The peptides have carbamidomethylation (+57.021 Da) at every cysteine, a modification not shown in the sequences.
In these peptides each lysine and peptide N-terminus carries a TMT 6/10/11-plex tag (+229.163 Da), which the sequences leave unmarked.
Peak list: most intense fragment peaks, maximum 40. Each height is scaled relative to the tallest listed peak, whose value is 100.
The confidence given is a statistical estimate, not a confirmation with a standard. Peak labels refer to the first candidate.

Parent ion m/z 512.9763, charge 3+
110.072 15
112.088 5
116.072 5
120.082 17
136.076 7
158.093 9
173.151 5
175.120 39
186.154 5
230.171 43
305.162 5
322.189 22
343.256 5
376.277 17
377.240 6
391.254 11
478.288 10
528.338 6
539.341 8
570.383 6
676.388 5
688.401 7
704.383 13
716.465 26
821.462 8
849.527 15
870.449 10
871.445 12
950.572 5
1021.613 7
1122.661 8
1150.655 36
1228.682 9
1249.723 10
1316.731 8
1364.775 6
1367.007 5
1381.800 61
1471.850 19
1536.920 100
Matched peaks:
175.12  y(1)
688.40  y(6)
377.24  b(1)
849.53  b(3)
950.57  b(4)
1021.61  b(5)
1150.66  b(6)
1249.72  b(7)
158.09  y(1)-NH3
1122.66  a(6)
1536.92  p
112.09  immonium R-NH3
120.08  immonium F
230.17  cleaved tag
Peptide call: FKDTAEVLR
Certainty: almost certain, 99%
Modifications: only the fixed ones
Formula: C64[13C]8H119N15[15N]2O19
Monoisotopic mass: 1535.9077 Da
Error: -0.4 ppm
Bond coverage: 7 of 8
Protein: NAD-dependent succinate-semialdehyde dehydrogenase (gabD4, Q0JZI5)
Residues: 391-399
Protein's organism: Cupriavidus necator
Observed mass: 1535.907 Da
Order not shown by the fragments: K2-D3

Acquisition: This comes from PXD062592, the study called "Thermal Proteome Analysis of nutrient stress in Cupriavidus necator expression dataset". The origin of the sample is Cupriavidus necator H16. Conditions of this sample: strain: H16; material: cells. Enzyme: trypsin. MS instrument: Q Exactive. Note that fragments of known charge are reported as if singly charged.